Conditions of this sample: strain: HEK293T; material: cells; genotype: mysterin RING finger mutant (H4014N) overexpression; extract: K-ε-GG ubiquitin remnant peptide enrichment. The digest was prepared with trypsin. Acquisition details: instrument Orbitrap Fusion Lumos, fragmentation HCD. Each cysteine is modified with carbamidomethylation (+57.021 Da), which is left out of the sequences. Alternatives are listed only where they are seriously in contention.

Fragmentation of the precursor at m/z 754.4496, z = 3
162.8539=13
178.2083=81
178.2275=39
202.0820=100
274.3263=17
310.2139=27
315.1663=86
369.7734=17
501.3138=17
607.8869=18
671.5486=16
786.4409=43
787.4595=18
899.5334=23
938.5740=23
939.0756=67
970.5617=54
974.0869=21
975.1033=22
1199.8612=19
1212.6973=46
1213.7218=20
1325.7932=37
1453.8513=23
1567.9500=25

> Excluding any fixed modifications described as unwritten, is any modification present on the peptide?
Yes; a diglycine remnant of ubiquitin on K11.

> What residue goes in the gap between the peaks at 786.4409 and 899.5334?
A difference of 113.0925 is observed; it matches leucine or isoleucine (L/I), residue mass 113.0841.

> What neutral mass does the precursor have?
Result 2260.327 Da; calc: (m/z − 1.00728) × 3.

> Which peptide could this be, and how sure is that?
SNLAPVILQLK[GG]ALGIDNVLR 99%

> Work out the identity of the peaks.
202.0820 [b2], 310.2139 [int PVI], 315.1663 [b3], 501.3138 [y4], 786.4409 [y7], 899.5334 [y8], 938.5740 [y16++], 970.5617 [y9], 974.0869 [y17++], 1212.6973 [y10], 1325.7932 [y11], 1453.8513 [y12]

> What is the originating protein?
Probable ATP-dependent RNA helicase DHX35 (DHX35, Q9H5Z1), residues 425 to 444.